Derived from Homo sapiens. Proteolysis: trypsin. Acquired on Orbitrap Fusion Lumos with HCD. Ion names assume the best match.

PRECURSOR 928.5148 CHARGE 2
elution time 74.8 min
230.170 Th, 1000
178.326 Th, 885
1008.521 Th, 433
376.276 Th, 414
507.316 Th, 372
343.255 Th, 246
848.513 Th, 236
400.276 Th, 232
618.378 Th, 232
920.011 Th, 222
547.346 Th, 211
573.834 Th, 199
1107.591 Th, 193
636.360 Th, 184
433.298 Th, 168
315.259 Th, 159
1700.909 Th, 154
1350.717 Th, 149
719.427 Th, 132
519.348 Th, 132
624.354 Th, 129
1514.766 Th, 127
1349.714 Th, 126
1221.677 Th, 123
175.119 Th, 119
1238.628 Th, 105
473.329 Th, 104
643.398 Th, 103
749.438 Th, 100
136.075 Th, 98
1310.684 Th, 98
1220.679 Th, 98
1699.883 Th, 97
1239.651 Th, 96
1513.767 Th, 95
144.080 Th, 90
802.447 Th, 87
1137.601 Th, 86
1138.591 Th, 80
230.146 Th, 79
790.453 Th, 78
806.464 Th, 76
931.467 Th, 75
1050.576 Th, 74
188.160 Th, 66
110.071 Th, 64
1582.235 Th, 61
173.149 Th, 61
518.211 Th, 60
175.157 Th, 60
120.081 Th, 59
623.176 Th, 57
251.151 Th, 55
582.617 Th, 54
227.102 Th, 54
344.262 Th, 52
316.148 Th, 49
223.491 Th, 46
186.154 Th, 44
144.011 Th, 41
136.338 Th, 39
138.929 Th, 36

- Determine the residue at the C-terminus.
  K, lysine.

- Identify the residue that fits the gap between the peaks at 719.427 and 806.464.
  They sit 87.037 apart, and that matches serine (S) (residue mass 87.032).

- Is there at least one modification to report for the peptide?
  Yes, it is modified: a TMT 6/10/11-plex tag on the N-terminus and a TMT 6/10/11-plex tag on K13.

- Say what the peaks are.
  y1 +K[TMT6plex]	376.276
y2 +M	507.316
y3 +E	636.360
y4 +I	749.438
y5 +V	848.513
y7 +SD	1050.576
y8 +S	1137.601
y12	1513.767
b1 +[TMT6plex]-L	343.255
b2 +G	400.276
b3 +F	547.346
b4 +A	618.378
b5 +T	719.427
b6 +S	806.464
b8 +SD	1008.521
b9 +V	1107.591
b10 +I	1220.679
b11 +E	1349.714
a1	315.259
a3	519.348
precursor-NH3 2+	920.011
imm. F	120.081
whole tag	230.170
b10 13C	1221.677
b11 13C	1350.717
y12 13C	1514.766

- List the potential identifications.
  [TMT6plex]-LGFATSSDVIEMK[TMT6plex] 99%

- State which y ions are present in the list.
  y1, y2, y3, y4, y5, y7, y8 and y12.

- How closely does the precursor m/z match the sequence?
  The calculated m/z is 928.5156, so the error is -0.9 ppm.

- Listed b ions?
  b1, b2, b3, b4, b5, b6, b8, b9, b10 and b11.